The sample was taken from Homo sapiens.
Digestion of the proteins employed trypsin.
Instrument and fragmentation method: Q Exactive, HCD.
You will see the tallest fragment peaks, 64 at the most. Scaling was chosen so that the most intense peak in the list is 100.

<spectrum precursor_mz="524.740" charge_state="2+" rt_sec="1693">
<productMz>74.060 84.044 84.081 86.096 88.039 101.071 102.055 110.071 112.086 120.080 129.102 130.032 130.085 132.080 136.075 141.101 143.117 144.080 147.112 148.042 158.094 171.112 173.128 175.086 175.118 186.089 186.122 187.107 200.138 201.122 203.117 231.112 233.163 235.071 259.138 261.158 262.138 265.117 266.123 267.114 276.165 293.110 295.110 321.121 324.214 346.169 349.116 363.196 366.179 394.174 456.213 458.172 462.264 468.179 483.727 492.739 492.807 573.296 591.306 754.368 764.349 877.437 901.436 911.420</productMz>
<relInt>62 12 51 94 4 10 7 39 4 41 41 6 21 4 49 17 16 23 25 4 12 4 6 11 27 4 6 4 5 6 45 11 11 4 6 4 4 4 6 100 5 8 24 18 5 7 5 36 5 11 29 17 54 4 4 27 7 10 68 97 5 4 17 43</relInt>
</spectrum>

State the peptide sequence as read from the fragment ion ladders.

The 2+ precursor at m/z 524.740 corresponds to a neutral mass of 1047.465 Da.

For the y series, read from the C-terminus and start from water plus a proton (19.018):
y1 175.118: +156.100 = R
y2 276.165: +101.047 = T
y3 363.196: +87.031 = S
y4 462.264: +99.068 = V
y5 591.306: +129.042 = E
y6 754.368: +163.062 = Y
y7 901.436: +147.068 = F
MH+ - last y ion: 147.04 = M(+15.99)

b ladder as read from the N-terminus, with a proton (1.007) as the base:
b2 295.110: +294.103 = a gap that fits F + M(+15.99), or M + Y (order open)
b3 458.172: +163.062 = Y

Peptide match M(ox)FYEVSTR; calc. mass 1047.470 Da.

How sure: 99%
Peaks accounted for:
immonium T: 74.060
immonium E-H2O: 84.044
immonium E: 102.055
immonium R-NH3: 112.086
immonium F: 120.080
immonium Y: 136.075
y1: 175.118
int(VS): 187.107
b2-CH4SO: 231.112
y2-NH3: 259.138
int(YE-CO): 265.117
a2: 267.114
y2: 276.165
int(YE): 293.110
b2: 295.110
y3-NH3: 346.169
y3: 363.196
b3-CH4SO: 394.174
b3: 458.172
y4: 462.264
precursor-CH4SO++: 492.739
y5-H2O: 573.296
y5: 591.306
y6: 754.368
y7: 901.436